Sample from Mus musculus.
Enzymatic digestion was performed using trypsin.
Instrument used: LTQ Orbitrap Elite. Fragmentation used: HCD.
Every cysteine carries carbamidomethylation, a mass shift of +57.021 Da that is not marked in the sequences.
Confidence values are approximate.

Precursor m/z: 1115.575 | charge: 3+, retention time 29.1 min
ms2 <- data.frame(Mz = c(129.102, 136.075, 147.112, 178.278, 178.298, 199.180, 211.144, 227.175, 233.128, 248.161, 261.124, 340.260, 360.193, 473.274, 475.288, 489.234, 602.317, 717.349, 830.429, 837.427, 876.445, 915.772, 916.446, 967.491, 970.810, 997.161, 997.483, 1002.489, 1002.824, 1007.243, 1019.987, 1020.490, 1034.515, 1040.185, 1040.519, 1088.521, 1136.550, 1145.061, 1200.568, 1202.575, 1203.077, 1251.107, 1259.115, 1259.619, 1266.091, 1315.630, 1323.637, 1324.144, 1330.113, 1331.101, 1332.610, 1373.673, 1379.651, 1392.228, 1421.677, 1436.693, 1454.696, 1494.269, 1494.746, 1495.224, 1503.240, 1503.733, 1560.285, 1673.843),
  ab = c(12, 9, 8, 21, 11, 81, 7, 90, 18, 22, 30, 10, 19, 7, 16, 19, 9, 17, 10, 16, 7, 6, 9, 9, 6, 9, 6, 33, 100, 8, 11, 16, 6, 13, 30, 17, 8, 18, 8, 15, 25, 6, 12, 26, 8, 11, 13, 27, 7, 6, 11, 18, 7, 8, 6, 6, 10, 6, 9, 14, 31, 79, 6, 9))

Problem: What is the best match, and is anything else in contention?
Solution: LILPYVELDLHSYDLGIENRDATNDQVTK (prob. 0.99)

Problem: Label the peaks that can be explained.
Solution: y26(3+) isotope (1002.824), b2 (227.175), a2 (199.180), y13 (1503.733), y26(3+) (1002.489), y26(2+) (1503.240), internal PY (261.124), y27(3+) isotope (1040.519), y23(2+) isotope (1324.144), y22(2+) isotope (1259.619), y21(2+) isotope (1203.077), y2 (248.161), internal PYVE (489.234), internal PYV (360.193), internal PY-28 (233.128), y20(2+) (1145.061), y19(2+) (1088.521), internal PYVELD (717.349), y4 (475.288), y15(2+) (837.427), y18(2+) isotope (1020.490), y21(2+) (1202.575), y27(3+) (1040.185), y23(2+) (1323.637), y22(2+) (1259.115), y1-18 (129.102), y18(2+) (1019.987), b3 (340.260), y25(2+) (1454.696), y15 (1673.843), Imm-Y (136.075), internal PYVEL (602.317), y1 (147.112), y20-17(2+) (1136.550), y8 (876.445), internal LP (211.144), internal LPYV (473.274)